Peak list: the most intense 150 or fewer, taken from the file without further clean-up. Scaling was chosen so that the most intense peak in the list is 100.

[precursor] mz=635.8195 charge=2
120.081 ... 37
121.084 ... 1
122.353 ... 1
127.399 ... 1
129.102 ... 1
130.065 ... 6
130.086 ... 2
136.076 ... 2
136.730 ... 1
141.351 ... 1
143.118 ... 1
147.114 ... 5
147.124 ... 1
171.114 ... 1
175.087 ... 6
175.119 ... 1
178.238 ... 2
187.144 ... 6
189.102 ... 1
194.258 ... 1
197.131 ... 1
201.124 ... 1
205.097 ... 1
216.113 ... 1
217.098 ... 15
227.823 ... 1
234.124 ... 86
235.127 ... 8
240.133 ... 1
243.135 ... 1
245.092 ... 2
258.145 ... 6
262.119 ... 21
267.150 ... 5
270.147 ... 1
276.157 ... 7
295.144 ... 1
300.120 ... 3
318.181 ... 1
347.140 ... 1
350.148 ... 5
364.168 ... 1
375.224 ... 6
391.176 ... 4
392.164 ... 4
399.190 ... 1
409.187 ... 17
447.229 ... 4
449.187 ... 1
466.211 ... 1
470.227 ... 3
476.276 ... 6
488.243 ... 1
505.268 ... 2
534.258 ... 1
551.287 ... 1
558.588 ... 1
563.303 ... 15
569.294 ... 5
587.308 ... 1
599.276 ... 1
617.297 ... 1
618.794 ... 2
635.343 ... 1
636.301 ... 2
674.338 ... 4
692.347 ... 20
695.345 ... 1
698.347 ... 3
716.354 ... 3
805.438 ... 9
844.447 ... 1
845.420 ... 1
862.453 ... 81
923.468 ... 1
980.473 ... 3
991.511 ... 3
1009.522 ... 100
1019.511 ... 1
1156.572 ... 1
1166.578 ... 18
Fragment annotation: 147.114 is y1+, 276.157 is y2+, 375.224 is y3+, 476.276 is y4+, 563.303 is y5+, 692.347 is y6+, 805.438 is y7+, 862.453 is y8+, 1009.522 is y9+, 505.268 is y9++, 1156.572 is y10+, 262.119 is b2+, 409.187 is b3+, 466.211 is b4+, 129.102 is y1-H2O+, 130.086 is y1-NH3+, 258.145 is y2-H2O+, 674.338 is y6-H2O+, 844.447 is y8-H2O+, 845.420 is y8-NH3+, 991.511 is y9-H2O+, 245.092 is b2-NH3+, 391.176 is b3-H2O+, 392.164 is b3-NH3+, 449.187 is b4-NH3+, 234.124 is a2+, 143.118 is internal-GL-CO, 171.114 is internal-GL, 201.124 is internal-TV, 205.097 is internal-FG, 243.135 is internal-LE, 267.150 is internal-FF-CO, 295.144 is internal-FF, 318.181 is internal-FGL, 120.081 is imm. F, 121.084 is imm. F isotope, 235.127 is a2+ isotope
Best match: NFFGLESTVEK
Match probability: 99%
Formula: C58H87N13O19
Monoisotopic mass: 1269.6241 Da
Precursor mass error: +0.3 ppm
Explained intensity: 81%
Backbone bonds with an ion: 10 of 10
Residues whose order the peaks leave open: none

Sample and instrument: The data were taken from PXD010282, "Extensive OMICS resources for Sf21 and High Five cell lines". Species listed for the study: Spodoptera frugiperda and Trichoplusia ni. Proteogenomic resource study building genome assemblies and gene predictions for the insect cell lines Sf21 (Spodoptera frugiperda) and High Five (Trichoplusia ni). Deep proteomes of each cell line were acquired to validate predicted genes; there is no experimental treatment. Sample conditions: strain: High Five; material: cells; extract: tryptic peptides, high pH reversed-phase prefractionated; method: MaxQuant Andromeda peak list, HCD FTMS. The sample was digested using trypsin. Processing: isotope clusters collapsed and converted to charge 1; other peaks left as measured.